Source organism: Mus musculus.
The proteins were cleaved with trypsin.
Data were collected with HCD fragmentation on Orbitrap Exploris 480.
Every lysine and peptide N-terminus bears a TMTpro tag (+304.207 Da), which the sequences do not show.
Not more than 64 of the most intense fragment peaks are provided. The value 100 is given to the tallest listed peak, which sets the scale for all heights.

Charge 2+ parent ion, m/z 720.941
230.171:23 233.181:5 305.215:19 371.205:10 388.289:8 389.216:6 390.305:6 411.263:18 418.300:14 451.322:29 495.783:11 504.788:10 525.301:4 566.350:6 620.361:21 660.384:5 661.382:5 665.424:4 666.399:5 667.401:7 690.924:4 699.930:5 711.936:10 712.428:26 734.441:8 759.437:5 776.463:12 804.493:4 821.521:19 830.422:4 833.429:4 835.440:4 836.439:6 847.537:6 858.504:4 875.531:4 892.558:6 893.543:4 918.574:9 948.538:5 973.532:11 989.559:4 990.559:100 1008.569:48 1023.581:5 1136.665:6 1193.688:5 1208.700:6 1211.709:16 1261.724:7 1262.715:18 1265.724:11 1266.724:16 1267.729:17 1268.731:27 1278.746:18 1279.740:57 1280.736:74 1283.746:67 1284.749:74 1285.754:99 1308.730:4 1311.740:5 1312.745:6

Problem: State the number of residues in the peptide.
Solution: Its length is 7 residues.

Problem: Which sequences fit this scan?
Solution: LSDRVDK (0.99)

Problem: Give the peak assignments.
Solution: y1 (451.322), y2 (566.350), y3 (665.424), y4 (821.521), y4^2+ (411.263), y6 (1023.581), b1 (418.300), b3 (620.361), b4 (776.463), b5 (875.531), b6 (990.559), b6^2+ (495.783), y4-NH3 (804.493), b4-NH3 (759.437), b5-NH3 (858.504), b6-NH3 (973.532), a1 (390.305), a5 (847.537), prec-H2O^2+ (711.936), prec-NH3^2+ (712.428), internal DRV (371.205), cleaved tag (305.215)

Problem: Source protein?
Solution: Glyoxylate reductase/hydroxypyruvate reductase (Grhpr, Q91Z53), residues 59 to 65.

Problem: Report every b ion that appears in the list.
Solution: b1, b3, b4, b5 and b6.

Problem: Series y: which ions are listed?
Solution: y1, y2, y3, y4 and y6.